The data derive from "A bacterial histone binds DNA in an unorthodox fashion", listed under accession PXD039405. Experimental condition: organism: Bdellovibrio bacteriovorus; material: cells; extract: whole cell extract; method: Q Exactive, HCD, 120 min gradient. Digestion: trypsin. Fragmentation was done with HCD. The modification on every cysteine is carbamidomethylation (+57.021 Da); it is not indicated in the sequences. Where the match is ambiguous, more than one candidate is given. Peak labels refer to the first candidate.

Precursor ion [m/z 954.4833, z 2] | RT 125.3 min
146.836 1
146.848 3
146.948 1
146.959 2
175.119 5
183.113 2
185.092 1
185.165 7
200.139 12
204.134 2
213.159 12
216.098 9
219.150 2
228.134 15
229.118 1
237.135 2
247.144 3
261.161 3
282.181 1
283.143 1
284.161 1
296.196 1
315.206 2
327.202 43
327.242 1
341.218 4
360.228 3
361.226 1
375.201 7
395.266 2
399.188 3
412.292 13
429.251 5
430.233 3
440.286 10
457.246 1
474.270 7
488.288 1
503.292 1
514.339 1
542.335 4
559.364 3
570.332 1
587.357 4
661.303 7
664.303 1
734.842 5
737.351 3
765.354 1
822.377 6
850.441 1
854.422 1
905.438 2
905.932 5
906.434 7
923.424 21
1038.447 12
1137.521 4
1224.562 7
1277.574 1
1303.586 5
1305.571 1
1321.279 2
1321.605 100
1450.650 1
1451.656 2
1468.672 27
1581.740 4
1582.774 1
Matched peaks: no assignments
First choice: no peptide assigned
Neutral mass: 1906.952 Da